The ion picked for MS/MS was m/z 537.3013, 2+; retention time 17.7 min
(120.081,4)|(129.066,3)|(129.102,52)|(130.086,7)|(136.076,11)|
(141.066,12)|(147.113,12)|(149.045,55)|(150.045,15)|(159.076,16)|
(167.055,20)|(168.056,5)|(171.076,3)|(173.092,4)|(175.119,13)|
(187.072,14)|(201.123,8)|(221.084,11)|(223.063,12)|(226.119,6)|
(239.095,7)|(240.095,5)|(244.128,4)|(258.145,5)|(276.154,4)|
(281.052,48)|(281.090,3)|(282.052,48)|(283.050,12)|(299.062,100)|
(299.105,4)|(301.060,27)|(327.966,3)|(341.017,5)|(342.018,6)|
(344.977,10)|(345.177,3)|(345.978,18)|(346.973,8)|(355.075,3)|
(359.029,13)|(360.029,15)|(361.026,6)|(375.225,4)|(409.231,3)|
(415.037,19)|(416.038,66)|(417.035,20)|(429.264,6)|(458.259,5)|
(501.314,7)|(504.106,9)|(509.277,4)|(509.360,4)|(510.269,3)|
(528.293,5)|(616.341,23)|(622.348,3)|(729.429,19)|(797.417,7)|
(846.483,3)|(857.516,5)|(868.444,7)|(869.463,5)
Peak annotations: 175.119 is y1, 345.177 is b3, 429.264 is y7++, 458.259 is b4, 501.314 is y4, 528.293 is precursor-H2O++, 616.341 is y5, 729.429 is y6, 857.516 is y7
Assignment: TDKIDVVQR, 90%
Modifications: none
Molecular formula: C45H80N14O16
Mass error: +0.3 ppm
Matched intensity: 10%
Backbone bonds with an ion: 5 of 8
Order taken from the database: T1-D2, V6-Q8

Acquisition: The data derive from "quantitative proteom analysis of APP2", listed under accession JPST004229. This sample is of Arabidopsis thaliana origin. The peptides result from digestion with trypsin. Acquisition details: instrument Orbitrap Exploris 480, fragmentation HCD.